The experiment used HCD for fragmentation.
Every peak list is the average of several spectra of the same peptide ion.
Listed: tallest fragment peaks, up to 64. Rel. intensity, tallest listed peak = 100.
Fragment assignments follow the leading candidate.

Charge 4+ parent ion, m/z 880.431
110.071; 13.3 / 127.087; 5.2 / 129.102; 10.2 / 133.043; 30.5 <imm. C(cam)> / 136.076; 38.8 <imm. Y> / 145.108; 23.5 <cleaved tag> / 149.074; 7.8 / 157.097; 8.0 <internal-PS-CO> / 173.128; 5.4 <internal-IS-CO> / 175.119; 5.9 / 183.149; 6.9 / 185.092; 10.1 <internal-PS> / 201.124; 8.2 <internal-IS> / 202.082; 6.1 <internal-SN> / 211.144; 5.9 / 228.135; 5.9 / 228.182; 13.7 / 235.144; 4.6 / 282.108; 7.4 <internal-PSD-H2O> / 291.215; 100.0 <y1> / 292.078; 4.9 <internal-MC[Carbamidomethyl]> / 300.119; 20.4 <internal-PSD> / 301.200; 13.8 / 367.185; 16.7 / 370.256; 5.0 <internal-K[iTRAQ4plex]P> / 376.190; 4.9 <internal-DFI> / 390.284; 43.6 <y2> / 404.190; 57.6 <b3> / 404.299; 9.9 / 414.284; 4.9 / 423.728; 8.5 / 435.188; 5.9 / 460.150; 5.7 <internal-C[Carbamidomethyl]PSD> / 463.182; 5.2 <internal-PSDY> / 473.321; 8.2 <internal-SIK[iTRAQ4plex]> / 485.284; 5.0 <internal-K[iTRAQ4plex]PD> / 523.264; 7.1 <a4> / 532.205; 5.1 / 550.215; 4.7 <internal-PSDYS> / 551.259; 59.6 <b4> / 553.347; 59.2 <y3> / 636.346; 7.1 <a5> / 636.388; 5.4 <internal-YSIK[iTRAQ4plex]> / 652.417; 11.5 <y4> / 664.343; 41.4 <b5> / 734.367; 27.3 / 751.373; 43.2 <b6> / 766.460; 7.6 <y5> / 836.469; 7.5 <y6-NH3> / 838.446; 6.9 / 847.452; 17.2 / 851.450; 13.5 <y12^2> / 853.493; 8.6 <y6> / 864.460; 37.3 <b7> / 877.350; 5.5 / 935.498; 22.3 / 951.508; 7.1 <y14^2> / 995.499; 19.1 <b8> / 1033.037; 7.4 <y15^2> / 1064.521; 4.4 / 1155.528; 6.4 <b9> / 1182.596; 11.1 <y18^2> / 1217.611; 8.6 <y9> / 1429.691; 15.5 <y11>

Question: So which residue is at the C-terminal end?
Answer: Lysine, i.e. K.

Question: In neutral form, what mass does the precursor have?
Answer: Neutral mass: 3517.695 Da; formula: (m/z − 1.00728) × 4.

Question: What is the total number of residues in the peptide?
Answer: 27 residues in total.

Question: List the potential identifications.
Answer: [iTRAQ4plex]-SGDFISLMC[Carbamidomethyl]PSDYSIK[iTRAQ4plex]PDGC[Carbamidomethyl]FSNVYVK[iTRAQ4plex], very strong

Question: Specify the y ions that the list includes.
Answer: y1, y2, y3, y4, y5, y6, y9, y11, y12, y14, y15 and y18.

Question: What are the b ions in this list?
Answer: b3, b4, b5, b6, b7, b8 and b9.

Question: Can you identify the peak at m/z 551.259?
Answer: m/z 551.259 is assigned as b4, that is, the first 4 residues (SGDF), charge 1+.

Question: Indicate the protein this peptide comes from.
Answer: Merozoite surface protein P38 (PFS38, Q8I423), residues 189 to 215.